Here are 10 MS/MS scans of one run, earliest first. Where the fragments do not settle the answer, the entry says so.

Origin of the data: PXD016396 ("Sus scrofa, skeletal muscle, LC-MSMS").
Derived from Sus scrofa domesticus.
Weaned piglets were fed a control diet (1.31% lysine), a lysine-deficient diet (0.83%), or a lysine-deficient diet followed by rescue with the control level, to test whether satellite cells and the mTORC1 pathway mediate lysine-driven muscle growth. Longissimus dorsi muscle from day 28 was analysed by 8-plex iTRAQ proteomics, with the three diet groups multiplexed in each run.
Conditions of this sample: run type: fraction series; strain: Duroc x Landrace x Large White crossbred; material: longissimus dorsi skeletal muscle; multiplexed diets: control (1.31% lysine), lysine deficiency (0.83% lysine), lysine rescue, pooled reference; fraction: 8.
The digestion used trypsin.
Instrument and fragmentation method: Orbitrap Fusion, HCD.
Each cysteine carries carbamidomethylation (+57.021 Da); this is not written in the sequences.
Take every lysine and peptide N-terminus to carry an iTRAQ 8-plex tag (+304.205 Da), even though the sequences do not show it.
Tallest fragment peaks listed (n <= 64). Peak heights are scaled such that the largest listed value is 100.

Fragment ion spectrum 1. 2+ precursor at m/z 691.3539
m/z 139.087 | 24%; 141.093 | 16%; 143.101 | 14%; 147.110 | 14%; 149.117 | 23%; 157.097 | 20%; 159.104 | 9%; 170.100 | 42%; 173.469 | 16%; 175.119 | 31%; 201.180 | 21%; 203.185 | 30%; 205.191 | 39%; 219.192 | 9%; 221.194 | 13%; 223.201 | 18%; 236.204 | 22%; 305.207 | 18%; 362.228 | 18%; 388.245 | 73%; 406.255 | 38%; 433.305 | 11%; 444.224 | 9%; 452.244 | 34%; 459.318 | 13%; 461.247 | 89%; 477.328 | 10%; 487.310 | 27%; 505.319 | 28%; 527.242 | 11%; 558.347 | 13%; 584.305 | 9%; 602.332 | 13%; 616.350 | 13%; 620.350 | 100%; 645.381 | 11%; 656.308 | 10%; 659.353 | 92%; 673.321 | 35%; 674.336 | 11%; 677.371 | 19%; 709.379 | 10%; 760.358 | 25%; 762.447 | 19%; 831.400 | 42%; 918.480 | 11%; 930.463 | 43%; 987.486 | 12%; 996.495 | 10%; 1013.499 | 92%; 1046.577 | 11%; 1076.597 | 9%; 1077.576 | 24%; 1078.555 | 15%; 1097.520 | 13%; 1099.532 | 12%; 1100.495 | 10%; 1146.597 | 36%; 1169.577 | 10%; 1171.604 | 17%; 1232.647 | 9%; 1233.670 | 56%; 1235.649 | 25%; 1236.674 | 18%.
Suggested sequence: M(ox)VASPDSQAR
ID confidence: 90%
Chemical formula: C49[13C]7H96N17[15N]O20S
Monoisotopic mass: 1380.6974 Da
Mass error: -3.0 ppm
Order taken from the database: P5-D6, S7-A9
Marked peaks:
mz,ion
175.119,y1+
461.247,y4+
673.321,y6+
760.358,y7+
831.400,y8+
930.463,y9+
452.244,b1+
709.379,b4+
444.224,y4-NH3+
656.308,y6-NH3+
659.353,precursor-CH4SO++

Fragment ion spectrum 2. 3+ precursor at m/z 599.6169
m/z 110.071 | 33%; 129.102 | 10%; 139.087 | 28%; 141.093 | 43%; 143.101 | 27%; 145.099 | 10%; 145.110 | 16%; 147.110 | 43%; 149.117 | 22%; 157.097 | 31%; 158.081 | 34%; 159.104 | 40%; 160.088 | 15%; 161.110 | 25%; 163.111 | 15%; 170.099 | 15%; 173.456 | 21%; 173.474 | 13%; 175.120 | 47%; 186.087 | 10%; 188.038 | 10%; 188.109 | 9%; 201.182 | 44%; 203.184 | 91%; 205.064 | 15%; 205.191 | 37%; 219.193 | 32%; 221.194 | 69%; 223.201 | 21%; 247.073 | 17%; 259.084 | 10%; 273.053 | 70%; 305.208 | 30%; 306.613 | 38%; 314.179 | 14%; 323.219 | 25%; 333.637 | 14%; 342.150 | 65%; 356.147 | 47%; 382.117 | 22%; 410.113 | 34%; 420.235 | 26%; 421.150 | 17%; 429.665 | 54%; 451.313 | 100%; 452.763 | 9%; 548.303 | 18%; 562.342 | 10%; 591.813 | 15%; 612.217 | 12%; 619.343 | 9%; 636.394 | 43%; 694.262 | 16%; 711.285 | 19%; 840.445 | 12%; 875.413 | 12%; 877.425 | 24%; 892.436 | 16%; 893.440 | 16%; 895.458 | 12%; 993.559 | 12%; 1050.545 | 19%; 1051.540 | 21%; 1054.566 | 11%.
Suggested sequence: no peptide assigned

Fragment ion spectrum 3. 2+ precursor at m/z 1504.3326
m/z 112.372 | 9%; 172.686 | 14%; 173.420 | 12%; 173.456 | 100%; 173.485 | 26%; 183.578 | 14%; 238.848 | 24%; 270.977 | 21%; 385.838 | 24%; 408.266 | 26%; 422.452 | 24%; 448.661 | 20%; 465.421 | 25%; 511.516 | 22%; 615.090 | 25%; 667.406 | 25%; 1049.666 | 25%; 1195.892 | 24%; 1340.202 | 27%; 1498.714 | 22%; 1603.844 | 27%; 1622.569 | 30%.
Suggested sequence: no reliable match

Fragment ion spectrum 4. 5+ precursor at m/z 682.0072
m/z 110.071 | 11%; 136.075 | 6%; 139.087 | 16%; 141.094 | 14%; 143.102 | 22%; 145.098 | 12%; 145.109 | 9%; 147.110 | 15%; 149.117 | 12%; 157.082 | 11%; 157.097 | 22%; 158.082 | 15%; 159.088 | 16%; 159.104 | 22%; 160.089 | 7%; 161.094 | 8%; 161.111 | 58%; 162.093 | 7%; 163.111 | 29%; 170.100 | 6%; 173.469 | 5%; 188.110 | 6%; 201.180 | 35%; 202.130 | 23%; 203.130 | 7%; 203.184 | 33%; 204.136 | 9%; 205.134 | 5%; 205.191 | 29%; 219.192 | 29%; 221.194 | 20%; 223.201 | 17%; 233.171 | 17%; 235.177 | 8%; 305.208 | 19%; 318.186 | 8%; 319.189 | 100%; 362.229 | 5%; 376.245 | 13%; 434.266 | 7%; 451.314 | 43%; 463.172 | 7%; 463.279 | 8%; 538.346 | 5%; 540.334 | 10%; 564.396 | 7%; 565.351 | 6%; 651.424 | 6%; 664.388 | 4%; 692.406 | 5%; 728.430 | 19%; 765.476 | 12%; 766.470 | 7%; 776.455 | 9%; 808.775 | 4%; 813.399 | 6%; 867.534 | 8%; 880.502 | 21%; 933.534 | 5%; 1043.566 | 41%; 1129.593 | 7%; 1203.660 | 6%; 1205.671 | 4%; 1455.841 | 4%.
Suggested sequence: ASPSKPASPSKPASAPAIRPGSK
ID confidence: 90%
Chemical formula: C123[13C]28H257N41[15N]4O42
Monoisotopic mass: 3405.0179 Da
Mass error: -5.3 ppm
Order taken from the database: P3-K5, P6-K11, P12-A15, P16-G21
Marked peaks:
mz,ion
451.314,y1+
538.346,y2+
565.351,y8++
1455.841,y12+
728.430,y12++
776.455,y18+++
376.245,b1+
463.279,b2+
540.334,b5++
305.208,intact tag

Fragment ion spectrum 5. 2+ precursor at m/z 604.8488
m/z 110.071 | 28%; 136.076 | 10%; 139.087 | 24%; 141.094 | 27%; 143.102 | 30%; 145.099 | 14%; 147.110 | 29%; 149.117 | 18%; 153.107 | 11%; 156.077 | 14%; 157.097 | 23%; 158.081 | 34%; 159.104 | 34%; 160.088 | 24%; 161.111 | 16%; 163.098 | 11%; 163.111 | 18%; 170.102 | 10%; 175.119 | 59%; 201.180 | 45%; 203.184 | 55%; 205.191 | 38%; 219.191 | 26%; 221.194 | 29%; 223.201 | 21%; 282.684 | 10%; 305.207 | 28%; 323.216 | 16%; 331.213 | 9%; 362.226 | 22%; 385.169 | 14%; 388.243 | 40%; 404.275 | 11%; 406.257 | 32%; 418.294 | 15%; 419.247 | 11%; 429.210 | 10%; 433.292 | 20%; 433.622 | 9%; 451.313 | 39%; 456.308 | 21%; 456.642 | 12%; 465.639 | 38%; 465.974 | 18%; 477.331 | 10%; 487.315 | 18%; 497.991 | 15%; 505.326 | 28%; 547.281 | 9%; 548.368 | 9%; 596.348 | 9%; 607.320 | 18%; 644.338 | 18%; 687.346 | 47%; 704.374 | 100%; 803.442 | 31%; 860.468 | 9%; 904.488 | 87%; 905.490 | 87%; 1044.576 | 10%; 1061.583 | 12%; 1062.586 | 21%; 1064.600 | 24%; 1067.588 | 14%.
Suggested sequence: TVPPSFTR
ID confidence: 55%
Marked peaks:
mz,ion
175.119,y1+
607.320,y5+
704.374,y6+
803.442,y7+
406.257,b1+
505.326,b2+
687.346,y6-NH3+
487.315,b2-H2O+
477.331,a2+

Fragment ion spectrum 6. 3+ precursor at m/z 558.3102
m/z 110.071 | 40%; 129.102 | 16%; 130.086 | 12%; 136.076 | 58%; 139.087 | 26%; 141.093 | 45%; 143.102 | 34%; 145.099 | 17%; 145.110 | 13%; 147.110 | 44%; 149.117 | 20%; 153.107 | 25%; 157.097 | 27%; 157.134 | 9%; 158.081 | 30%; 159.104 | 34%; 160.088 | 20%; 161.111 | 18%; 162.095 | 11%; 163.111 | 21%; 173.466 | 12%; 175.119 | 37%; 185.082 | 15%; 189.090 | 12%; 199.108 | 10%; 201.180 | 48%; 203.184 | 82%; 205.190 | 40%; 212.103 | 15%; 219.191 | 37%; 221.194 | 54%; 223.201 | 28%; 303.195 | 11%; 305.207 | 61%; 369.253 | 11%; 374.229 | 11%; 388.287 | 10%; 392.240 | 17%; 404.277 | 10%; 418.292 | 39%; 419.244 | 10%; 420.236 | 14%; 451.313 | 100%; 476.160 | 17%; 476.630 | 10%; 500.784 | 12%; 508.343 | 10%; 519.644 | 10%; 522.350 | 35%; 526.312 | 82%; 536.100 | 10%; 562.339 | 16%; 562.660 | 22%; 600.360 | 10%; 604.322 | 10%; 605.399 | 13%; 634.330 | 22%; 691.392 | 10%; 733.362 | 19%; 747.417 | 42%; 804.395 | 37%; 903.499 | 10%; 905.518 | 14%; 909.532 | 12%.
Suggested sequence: SPDEAYAIAK
ID confidence: 70%
Marked peaks:
mz,ion
451.313,y1+
522.350,y2+
392.240,b1+
604.322,b3+
733.362,b4+
804.395,b5+
136.076,imm. Y
305.207,intact tag

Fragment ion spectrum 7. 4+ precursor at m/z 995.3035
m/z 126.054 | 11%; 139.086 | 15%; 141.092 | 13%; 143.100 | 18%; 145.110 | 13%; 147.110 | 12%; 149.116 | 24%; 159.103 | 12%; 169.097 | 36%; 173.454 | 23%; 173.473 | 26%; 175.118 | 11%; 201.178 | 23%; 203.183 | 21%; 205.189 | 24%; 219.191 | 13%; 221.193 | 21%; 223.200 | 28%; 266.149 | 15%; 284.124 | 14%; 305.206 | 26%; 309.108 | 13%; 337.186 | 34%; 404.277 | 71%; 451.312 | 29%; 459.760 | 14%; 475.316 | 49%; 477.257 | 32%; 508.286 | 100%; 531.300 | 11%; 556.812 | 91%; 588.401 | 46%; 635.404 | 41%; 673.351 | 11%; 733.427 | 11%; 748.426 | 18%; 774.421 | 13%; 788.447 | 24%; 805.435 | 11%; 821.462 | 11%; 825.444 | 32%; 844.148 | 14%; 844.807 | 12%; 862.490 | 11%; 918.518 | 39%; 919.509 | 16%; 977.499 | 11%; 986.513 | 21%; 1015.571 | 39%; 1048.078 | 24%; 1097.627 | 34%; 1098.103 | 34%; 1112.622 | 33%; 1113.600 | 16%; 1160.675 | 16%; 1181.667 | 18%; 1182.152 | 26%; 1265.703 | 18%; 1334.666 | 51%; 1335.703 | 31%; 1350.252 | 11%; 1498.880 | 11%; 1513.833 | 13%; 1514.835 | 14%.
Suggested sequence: PEPTKKEENEVPAPAPAPAPPPGEPSK
ID confidence: 90%
Chemical formula: C151[13C]28H289N43[15N]4O53
Monoisotopic mass: 3977.2185 Da
Mass error: -8.4 ppm
Order taken from the database: P1-E2, P3-E10, P12-A13, P14-A15, P16-A19, G23-E24, P25-S26
Marked peaks:
mz,ion
451.312,y1+
635.404,y3+
821.462,y5+
918.518,y6+
459.760,y6++
1015.571,y7+
508.286,y7++
1112.622,y8+
556.812,y8++
531.300,b2+
1048.078,b10++
1097.627,b11++
1181.667,b13++
1265.703,b15++
844.148,b15+++
266.149,int. PAP
284.124,int. PGE
337.186,int. PAPA
805.435,int. KEEN

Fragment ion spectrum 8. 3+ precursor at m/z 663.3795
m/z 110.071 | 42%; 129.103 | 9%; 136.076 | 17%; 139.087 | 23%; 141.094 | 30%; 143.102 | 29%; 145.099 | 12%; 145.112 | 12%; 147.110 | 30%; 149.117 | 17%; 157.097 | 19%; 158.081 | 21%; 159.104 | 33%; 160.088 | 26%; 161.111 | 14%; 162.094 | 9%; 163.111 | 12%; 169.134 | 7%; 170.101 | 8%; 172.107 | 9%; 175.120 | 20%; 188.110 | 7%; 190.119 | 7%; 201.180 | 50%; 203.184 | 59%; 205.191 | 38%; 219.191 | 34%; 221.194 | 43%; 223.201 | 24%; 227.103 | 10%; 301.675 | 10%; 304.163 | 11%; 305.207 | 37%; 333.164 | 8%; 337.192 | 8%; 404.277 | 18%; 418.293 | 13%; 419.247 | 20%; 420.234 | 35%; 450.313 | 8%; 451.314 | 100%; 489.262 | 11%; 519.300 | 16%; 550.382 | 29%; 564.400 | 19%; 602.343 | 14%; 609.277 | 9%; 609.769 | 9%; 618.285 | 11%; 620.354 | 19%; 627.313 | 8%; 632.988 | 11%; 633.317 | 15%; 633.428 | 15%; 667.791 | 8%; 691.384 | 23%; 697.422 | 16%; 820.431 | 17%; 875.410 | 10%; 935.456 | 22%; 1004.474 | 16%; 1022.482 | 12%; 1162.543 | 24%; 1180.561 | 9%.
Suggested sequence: unassigned

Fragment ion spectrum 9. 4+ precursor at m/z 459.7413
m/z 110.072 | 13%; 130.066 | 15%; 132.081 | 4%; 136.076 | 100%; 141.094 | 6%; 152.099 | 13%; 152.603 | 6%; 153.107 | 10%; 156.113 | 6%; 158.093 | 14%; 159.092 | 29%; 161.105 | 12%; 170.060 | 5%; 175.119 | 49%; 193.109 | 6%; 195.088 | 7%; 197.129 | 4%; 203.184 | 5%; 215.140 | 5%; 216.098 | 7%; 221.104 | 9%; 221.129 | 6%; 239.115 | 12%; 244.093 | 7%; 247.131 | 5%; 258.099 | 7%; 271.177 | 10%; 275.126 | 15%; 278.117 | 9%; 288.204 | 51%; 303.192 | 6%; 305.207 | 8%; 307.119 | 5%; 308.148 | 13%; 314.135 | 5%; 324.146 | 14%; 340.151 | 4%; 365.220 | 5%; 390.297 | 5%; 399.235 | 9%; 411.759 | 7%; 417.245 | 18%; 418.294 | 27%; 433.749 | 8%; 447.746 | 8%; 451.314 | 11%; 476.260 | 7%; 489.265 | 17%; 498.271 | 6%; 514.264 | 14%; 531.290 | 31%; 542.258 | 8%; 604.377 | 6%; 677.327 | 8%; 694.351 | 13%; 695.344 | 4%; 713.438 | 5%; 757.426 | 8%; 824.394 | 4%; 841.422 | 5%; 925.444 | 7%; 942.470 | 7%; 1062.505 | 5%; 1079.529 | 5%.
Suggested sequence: unidentified

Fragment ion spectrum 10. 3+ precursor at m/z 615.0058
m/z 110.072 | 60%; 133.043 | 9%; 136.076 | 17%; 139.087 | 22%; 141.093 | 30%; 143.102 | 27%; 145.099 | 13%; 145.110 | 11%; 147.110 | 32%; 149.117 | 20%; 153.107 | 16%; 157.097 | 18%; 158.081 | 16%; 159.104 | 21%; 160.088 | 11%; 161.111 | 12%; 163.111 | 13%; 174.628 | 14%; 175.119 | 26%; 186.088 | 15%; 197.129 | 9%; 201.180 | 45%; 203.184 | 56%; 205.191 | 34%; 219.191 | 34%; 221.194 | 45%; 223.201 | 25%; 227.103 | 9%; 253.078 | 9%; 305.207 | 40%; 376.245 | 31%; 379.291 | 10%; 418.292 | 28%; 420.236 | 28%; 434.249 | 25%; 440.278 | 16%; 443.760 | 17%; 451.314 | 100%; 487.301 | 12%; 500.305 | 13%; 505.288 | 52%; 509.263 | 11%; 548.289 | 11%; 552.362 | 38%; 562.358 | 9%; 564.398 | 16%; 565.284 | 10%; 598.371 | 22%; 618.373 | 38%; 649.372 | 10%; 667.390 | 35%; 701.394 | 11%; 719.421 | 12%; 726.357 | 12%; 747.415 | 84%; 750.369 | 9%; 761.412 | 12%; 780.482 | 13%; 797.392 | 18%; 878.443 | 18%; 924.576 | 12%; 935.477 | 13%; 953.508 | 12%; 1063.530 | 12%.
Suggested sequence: AELEMGQLDTK
ID confidence: 99%
Chemical formula: C65[13C]14H135N19[15N]2O26S
Monoisotopic mass: 1842.0018 Da
Mass error: -3.4 ppm
Order taken from the database: none
Marked peaks:
mz,ion
451.314,y1+
552.362,y2+
667.390,y3+
780.482,y4+
376.245,b1+
505.288,b2+
618.373,b3+
747.415,b4+
878.443,b5+
935.477,b6+
1063.530,b7+
649.372,y3-H2O+
719.421,a4+